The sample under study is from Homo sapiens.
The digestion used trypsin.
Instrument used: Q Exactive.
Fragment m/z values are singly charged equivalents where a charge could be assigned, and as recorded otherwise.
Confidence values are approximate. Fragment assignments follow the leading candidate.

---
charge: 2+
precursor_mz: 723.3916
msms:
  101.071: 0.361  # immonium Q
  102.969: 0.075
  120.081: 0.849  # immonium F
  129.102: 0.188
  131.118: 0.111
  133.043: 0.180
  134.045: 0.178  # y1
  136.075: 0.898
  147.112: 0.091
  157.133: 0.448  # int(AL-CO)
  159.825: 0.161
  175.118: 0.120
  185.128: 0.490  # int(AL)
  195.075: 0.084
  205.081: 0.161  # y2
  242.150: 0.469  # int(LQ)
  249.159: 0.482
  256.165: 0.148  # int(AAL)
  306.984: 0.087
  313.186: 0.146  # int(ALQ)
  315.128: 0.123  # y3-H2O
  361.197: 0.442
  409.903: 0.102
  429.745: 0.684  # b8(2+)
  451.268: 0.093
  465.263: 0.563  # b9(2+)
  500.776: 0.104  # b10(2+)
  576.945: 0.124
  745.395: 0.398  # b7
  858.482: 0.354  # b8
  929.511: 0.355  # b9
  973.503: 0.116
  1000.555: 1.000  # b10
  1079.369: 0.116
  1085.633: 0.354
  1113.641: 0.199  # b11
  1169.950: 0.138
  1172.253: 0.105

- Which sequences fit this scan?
  RAALEGFLAALQAD
Probability: 99%

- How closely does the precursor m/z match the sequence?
  Compared with the calculated m/z (723.3910), the error amounts to +0.8 ppm.

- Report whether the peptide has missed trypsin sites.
  Uncut after R1; total 1.

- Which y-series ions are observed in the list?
  y1 and y2.